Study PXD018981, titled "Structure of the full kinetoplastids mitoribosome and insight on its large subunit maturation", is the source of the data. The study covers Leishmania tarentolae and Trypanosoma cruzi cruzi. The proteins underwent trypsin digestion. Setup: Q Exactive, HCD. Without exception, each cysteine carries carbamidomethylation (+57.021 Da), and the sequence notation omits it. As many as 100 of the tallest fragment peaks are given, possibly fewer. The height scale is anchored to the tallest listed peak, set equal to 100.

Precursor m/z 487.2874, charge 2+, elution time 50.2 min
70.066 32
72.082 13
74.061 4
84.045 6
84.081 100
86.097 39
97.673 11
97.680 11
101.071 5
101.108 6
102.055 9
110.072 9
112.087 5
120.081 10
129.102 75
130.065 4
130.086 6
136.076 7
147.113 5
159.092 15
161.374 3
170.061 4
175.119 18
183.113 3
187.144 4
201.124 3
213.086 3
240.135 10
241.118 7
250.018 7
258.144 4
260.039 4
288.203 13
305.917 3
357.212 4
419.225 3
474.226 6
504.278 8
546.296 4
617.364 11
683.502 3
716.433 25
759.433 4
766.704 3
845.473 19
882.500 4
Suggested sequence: KEVLSELR
Confidence: firm, 99%
Modifications: none; Formula: C42H76N12O14; Calculated mass: 972.5604 Da; Backbone bonds with an ion: 6 of 7; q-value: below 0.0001; Species: Leishmania tarentolae; Neutral mass: 972.560 Da
Peak identities:
- 72.082: imm V
- 84.045: imm E-H2O
- 84.081: imm K-NH3
- 86.097: imm L/I
- 101.108: a1
- 102.055: imm E
- 112.087: imm R-NH3
- 175.119: y1
- 240.135: b2-H2O
- 241.118: b2-NH3
- 258.144: b2
- 288.203: y2
- 357.212: b3
- 504.278: y4
- 617.364: y5
- 716.433: y6
- 845.473: y7